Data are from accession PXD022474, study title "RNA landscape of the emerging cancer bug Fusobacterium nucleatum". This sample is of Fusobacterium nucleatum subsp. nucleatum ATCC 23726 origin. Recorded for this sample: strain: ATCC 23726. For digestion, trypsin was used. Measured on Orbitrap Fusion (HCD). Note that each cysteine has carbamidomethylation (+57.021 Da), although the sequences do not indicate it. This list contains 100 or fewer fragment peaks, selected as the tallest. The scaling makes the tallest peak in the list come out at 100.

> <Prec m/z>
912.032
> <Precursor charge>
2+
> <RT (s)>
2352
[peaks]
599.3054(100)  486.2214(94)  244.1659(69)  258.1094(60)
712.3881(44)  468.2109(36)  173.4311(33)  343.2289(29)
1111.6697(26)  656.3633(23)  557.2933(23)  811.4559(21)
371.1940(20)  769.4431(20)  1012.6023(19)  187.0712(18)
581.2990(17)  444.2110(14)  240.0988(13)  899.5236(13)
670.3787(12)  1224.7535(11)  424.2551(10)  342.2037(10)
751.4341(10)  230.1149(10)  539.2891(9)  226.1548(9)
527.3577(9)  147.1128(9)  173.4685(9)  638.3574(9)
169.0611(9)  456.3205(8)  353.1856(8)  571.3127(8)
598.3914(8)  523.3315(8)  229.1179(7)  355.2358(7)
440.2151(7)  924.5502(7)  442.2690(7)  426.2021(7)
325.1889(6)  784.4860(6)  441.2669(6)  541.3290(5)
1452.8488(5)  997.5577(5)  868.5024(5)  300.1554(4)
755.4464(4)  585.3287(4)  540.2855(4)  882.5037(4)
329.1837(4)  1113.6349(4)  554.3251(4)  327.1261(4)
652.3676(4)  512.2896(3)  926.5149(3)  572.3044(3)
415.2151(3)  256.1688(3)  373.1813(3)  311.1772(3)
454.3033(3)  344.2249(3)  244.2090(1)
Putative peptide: (ac)-SGAIDLIVIDSVAALVPK
Confidence: strong, 90%
Modified residues: acetylation on the N-terminus | Share of listed intensity explained: 72% | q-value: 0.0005 | Taxon: Fusobacterium nucleatum | Residues whose order the peaks leave open: S1-G2, S11-V12
Fragment matches: b_6 599.3054, b_5 486.2214, y_2 244.1659, b_3 258.1094, b_7 712.3881, b_5-H2O 468.2109, y_3 343.2289, y_11 1111.6697, b_8 811.4559, b_4 371.1940, y_10 1012.6023, b_2 187.0712, b_6-H2O 581.2990, b_3-H2O 240.0988, y_9 899.5236, y_12 1224.7535, int. IDL 342.2037, a_3 230.1149, y_2-H2O 226.1548, y_5 527.3577, y_1 147.1128, b_2-H2O 169.0611, y_4 456.3205, b_4-H2O 353.1856, a_6 571.3127, y_6 598.3914, int. ID 229.1179, int. VAAL 355.2358, b_9 924.5502, y_8 784.4860, y_9-H2O^2 441.2669, y_14 1452.8488, int. AID 300.1554, y_9-NH3 882.5037, int. SVAA 329.1837